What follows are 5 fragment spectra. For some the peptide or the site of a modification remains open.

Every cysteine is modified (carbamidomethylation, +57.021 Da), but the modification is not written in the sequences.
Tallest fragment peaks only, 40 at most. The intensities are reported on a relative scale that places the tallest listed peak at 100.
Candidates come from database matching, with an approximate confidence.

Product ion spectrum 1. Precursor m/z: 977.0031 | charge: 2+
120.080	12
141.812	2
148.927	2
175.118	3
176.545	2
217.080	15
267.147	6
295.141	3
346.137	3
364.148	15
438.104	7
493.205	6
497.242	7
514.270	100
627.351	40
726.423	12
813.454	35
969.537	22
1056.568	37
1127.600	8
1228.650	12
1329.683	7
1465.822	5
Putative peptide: SEFFLTTASGVSVLPQNR [high, 99%]
Chemical formula: C87H137N23O28
Intensity explained: 95%
Organism: Homo sapiens
Explained peaks: immonium F at 120.08, y1 at 175.12, b2 at 217.08, internal-FF-CO at 267.15, internal-FF at 295.14, b3-H2O at 346.14, b3 at 364.15, b4-H2O at 493.21, y4-NH3 at 497.24, y4 at 514.27, y5 at 627.35, y6 at 726.42, y7 at 813.45, y9 at 969.54, y10 at 1056.57, y11 at 1127.60, y12 at 1228.65, y13 at 1329.68

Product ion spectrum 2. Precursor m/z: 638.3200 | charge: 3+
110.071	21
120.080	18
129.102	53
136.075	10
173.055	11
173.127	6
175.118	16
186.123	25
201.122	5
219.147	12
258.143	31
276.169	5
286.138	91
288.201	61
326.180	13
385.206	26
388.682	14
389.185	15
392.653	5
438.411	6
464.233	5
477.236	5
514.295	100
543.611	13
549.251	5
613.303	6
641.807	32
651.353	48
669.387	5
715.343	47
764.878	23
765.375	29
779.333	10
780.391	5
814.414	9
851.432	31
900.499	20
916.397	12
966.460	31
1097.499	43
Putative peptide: [Carbamyl]-QLSLTTKMDAEHPELR isolated at M+1 [medium, 65%] or [Carbamyl]-Q[Deamidated]LSLTTKMDAEHPELR [very low, 20%]
Deamidation and a 13C precursor both add about 1 Da.
Organism: Homo sapiens
Explained peaks (best match): immonium H at 110.07, internal-LS-CO at 173.13, y1 at 175.12, internal-LS at 201.12, y2 at 288.20, y5^2+ at 326.18, y4 at 514.30, y9^2+ at 549.25, y10^2+ at 613.30, y5 at 651.35, y6 at 780.39, y7 at 851.43, y8 at 966.46, y9 at 1097.50

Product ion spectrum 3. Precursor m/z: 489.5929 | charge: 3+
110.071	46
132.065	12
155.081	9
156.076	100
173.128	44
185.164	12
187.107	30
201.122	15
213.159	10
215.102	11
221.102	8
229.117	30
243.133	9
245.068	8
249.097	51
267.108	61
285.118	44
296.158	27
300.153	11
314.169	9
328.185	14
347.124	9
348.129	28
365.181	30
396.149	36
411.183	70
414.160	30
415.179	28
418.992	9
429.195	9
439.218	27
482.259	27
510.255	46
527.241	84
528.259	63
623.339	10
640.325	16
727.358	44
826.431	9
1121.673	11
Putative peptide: EALDVIVSLLEEH [high, 99%]
Chemical formula: C65H107N15O23
Intensity explained: 78%
Organism: Homo sapiens
Explained peaks: immonium H at 110.07, y1 at 156.08, internal-SL-CO at 173.13, internal-VI-CO at 185.16, internal-VS at 187.11, internal-SL at 201.12, internal-VI at 213.16, internal-DV at 215.10, internal-LD at 229.12, internal-LE at 243.13, y2-H2O at 267.11, y2 at 285.12, b3-H2O at 296.16, internal-ALD at 300.15, b3 at 314.17, internal-LDV at 328.19, y3-H2O at 396.15, b4-H2O at 411.18, y3 at 414.16, b4 at 429.20, b5-H2O at 510.26, y4 at 527.24, b5 at 528.26, b6-H2O at 623.34, y5 at 640.33, y6 at 727.36, y7 at 826.43

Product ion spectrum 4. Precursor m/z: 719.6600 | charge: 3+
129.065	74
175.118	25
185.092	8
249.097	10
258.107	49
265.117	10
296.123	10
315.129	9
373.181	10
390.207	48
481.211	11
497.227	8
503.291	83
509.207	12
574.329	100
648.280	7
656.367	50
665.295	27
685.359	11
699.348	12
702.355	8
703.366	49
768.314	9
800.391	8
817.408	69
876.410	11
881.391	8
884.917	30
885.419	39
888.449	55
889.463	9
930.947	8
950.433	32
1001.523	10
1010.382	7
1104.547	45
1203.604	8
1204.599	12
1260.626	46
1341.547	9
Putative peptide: AEMGANEHGVCIANEAINTR [fairly high, 85%] or AEGMANEHGVCIANEAINTR [very low, 10%]
The peaks leave doubt about the order of one residue pair.
Chemical formula: C86H141N29O32S2
Intensity explained: 65%
Organism: Homo sapiens
Explained peaks (best match): internal-GA at 129.07, y1 at 175.12, internal-ANE at 315.13, y3-NH3 at 373.18, y3 at 390.21, y4 at 503.29, y5 at 574.33, y6-H2O at 685.36, y6 at 703.37, y7-NH3 at 800.39, y7 at 817.41, y16-NH3^2+ at 876.41, y16^2+ at 884.92, y16^2+ isotope at 885.42, y8 at 888.45, y9 at 1001.52, y11 at 1260.63

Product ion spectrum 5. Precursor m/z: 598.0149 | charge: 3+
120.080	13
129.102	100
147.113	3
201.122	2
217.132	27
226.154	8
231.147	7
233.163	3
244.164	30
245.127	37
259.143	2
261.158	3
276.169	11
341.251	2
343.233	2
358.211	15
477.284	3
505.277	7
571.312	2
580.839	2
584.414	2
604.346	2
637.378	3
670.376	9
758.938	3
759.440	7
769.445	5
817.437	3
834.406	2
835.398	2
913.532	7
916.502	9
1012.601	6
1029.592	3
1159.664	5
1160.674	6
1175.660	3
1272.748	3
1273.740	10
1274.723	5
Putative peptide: FKPFIFVDDVKLVPK [high, 99%]
Chemical formula: C90H138N18O20
Intensity explained: 61%
Organism: Homo sapiens
Explained peaks: immonium F at 120.08, y1-H2O at 129.10, y1 at 147.11, y2-H2O at 226.15, y2 at 244.16, b2-NH3 at 259.14, b2 at 276.17, internal-VKL at 341.25, y3 at 343.23, internal-PFI at 358.21, internal-PFIF at 505.28, y5 at 584.41, internal-PFIFV at 604.35, y13^2+ at 758.94, y8 at 913.53, y9 at 1012.60, y10 at 1159.66, y10 isotope at 1160.67, y11 at 1272.75

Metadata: Organism of origin: Homo sapiens. Fragmentation type: HCD.